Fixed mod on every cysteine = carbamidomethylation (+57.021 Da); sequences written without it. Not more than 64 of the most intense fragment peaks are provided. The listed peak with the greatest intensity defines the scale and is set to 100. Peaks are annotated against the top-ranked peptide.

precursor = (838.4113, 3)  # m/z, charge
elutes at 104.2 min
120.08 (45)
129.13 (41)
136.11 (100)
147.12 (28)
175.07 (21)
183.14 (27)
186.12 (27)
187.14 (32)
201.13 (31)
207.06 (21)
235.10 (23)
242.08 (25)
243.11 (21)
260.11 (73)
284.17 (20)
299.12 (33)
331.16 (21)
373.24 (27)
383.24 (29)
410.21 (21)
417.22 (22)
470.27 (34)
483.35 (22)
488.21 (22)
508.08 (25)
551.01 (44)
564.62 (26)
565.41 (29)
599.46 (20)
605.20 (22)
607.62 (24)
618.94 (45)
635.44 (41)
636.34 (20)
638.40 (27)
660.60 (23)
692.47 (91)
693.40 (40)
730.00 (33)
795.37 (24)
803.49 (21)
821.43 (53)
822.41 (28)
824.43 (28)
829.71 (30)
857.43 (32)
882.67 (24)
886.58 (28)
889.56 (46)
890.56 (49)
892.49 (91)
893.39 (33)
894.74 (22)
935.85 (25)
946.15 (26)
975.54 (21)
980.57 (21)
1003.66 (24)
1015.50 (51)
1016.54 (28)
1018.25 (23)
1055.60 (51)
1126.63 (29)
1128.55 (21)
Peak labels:
120.08: imm(F)
129.13: y1-H2O
136.11: imm(Y)
147.12: y1
187.14: y3^2
260.11: y2
373.24: y3
488.21: y4
635.44: y5
636.34: y5 isotope
638.40: a6
692.47: y6
730.00: b13^2
795.37: b7
803.49: y7-H2O
821.43: y7
822.41: y7 isotope
892.49: y8
893.39: y8 isotope
1015.50: b9
1016.54: b9 isotope
1055.60: y9
1126.63: y10
1128.55: b10
Assignment: MIHNGIEYGLMQAYAEGFDILK (confidence 0.99)
Formula: C114H173N27O33S2
Monoisotopic mass: 2512.2131 Da
Error: -0.4 ppm
Share of listed intensity explained: 48%
Cleavages seen: 13 of 21
Measured neutral mass: 2512.212 Da
Stretches of unproven order: M1-E7, Y8-G9, M11-Q12

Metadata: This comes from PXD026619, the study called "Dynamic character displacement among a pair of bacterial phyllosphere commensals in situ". Species in the dataset: Rhizobium sp. Leaf68 and Sphingomonas sp. Leaf257. The digestion used trypsin. Peptides were fragmented with HCD and the spectra were recorded on Orbitrap Fusion. The fragment scans are low resolution (about ±0.5 m/z).